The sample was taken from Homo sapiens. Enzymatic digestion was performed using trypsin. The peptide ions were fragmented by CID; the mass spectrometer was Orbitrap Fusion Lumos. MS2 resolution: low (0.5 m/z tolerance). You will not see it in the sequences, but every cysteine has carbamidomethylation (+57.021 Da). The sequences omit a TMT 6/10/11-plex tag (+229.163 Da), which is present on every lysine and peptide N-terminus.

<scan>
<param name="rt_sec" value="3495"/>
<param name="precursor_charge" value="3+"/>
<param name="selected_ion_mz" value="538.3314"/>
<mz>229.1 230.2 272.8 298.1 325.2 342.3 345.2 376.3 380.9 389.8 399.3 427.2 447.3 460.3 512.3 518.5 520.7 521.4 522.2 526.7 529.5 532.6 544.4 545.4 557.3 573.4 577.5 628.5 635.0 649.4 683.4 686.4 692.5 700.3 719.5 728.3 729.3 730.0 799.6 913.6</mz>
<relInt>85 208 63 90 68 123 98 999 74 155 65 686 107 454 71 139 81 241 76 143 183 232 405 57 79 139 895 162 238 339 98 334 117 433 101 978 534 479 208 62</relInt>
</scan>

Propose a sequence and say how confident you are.
1. DDILINRPAK, almost certain, 99%

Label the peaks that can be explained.
y3(2+) at 272.8, b1 at 345.2, y1 at 376.3, y2 at 447.3, b2 at 460.3, y7(2+) at 520.7, p-H2O(3+) at 532.6, y3 at 544.4, b3 at 573.4, y8(2+) at 577.5, y9(2+) at 635.0, y4-NH3 at 683.4, b4 at 686.4, y4 at 700.3, b5 at 799.6, b6 at 913.6